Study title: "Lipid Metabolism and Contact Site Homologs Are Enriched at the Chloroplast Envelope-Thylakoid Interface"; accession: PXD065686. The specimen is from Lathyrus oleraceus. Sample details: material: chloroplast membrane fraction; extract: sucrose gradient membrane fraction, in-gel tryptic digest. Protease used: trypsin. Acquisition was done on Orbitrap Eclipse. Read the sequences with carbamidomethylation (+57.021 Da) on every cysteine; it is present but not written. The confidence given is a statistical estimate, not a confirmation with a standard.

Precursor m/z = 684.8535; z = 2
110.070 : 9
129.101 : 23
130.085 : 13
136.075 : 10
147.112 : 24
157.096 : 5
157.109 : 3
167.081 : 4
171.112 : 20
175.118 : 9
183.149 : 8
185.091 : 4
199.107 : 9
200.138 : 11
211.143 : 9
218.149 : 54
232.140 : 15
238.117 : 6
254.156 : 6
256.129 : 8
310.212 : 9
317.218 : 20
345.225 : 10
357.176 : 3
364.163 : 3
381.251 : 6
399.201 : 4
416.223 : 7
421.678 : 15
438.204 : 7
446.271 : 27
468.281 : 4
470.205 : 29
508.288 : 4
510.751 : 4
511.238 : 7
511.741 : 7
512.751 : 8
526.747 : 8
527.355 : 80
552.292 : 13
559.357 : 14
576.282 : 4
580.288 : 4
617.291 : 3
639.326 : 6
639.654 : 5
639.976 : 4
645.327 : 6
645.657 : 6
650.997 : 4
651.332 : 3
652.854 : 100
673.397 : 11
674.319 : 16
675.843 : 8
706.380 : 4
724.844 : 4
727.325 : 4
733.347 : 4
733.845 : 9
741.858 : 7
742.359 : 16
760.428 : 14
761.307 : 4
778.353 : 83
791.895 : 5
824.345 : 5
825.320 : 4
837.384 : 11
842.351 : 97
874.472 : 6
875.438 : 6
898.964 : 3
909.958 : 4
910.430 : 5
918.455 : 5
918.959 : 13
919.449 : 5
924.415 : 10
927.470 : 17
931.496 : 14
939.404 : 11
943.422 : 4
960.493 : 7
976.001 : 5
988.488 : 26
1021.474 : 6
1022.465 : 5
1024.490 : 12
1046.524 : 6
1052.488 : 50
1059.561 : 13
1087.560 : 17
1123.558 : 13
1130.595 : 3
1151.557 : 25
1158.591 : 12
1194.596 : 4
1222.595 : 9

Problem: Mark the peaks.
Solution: y1-H2O (129.101), y1-NH3 (130.085), immonium Y (136.075), y1 (147.112), y2-H2O (200.138), y2 (218.149), int. PLV (310.212), y3 (317.218), b5++ (364.163), int. PLVA (381.251), b6++ (421.678), b7++ (470.205), b8++ (526.747), y5 (527.355), a4 (552.292), b9++ (576.282), b4 (580.288), parent-CH4SO++ (652.854), parent-H2O++ (675.843), b5 (727.325), b6-CH4SO (778.353), b6-H2O (824.345), b6-NH3 (825.320), b6 (842.351), b7 (939.404), b8-CH4SO (988.488), a8 (1024.490), b8 (1052.488), b9-CH4SO (1087.560), a9 (1123.558), b9 (1151.557), b10-CH4SO (1158.591), y10-H2O (1194.596), b10 (1222.595)

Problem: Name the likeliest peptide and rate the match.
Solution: RPYYM[Oxidation]DPLVAK
Confidence: 99%
Likely co-fragmented peptide: TPGTLVHGNQDGNSNLTIGR (3+), giving y1 (175.118), b2 (199.107), y2 (232.140), b3 (256.129), y3 (345.225), b4 (357.176), y4 (446.271), y5 (559.357), y6 (673.397), y7 (760.428), y8 (874.472), y9 (931.496), y10 (1046.524)